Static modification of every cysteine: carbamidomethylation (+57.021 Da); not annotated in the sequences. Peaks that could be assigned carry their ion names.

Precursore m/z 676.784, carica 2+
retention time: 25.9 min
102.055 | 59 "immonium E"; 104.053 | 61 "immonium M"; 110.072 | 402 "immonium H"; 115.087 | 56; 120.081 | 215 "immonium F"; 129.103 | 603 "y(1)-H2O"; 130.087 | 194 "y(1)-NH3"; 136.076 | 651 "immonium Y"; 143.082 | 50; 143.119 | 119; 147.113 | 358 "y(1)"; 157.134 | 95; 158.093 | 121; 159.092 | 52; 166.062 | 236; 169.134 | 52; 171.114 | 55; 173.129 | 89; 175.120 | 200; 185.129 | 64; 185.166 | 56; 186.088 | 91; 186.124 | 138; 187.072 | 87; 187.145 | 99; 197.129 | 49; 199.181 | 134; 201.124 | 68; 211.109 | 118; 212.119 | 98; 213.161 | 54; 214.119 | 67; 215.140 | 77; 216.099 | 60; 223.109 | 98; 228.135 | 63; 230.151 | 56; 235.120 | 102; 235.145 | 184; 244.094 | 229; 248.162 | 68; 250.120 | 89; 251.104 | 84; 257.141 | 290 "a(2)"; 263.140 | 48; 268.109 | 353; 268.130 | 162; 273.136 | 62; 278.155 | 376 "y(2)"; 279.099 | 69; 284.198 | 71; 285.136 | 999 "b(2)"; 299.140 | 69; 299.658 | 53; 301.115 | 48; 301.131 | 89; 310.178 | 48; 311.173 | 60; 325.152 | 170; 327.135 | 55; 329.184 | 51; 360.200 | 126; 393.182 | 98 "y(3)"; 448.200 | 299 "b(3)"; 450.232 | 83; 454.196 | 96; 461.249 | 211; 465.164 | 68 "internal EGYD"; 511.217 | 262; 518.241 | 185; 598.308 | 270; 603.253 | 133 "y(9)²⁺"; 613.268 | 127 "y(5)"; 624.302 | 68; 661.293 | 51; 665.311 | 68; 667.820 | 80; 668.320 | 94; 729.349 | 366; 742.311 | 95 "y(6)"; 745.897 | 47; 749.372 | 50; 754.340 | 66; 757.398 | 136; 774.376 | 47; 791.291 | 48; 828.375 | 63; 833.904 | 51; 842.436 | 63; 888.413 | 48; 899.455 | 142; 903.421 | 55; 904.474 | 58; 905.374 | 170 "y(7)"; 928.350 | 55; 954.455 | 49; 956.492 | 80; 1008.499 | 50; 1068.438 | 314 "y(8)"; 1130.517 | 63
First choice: FHYYEGYDMK
ID confidence: 0.99
Competing matches: none in contention
Molecular formula: C64H81N13O18S | Monoisotopic mass: 1351.5543 Da | Explained intensity: 41% | Bonds covered: 8 of 9 | Residues whose order the peaks leave open: G6-Y7

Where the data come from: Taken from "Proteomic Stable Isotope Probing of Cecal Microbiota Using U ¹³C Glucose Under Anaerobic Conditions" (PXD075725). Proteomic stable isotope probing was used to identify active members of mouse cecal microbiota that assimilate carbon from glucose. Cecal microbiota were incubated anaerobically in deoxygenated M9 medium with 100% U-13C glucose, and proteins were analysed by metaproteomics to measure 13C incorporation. Recorded for this sample: organism: mouse cecal microbiota; treatment: 100% U-13C glucose labelling; medium: deoxygenated M9 medium with 0.3 g/L sodium thioglycolate; setting: anaerobic incubation. Proteolytic enzyme: trypsin. The instrument was Orbitrap Fusion Lumos, and the fragmentation method was HCD.